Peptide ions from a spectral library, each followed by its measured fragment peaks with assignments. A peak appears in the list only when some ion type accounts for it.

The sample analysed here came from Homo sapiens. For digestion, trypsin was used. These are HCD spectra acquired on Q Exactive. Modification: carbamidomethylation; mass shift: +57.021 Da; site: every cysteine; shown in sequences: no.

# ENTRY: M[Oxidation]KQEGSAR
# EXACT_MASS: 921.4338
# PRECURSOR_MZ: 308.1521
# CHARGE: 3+
1) 101.072 | 14.50 imm. Q
2) 102.056 | 21.97 imm. E
3) 112.088 | 6.13 imm. R-NH3
4) 131.082 | 6.23 internal SA-CO
5) 158.093 | 27.86 y1-NH3
6) 159.077 | 5.20 internal SA
7) 167.098 | 18.75 y3^2
8) 175.119 | 79.88 y1
9) 186.603 | 6.91 y4-H2O^2
10) 212.140 | 17.54 b2-CH4SO
11) 229.130 | 14.62 y2-NH3
12) 246.156 | 100.00 y2
13) 276.138 | 10.30 b2
14) 286.820 | 5.43 p-CH4SO^3
15) 315.180 | 6.04 y3-H2O
16) 333.189 | 89.01 y3
17) 340.199 | 12.29 b3-CH4SO
18) 372.199 | 13.45 y4-H2O
19) 390.211 | 72.90 y4
20) 404.197 | 7.96 b3
21) 501.243 | 17.19 y5-H2O
22) 519.254 | 14.51 y5
23) 630.286 | 6.06 y6-NH3
END
Match probability: 0.99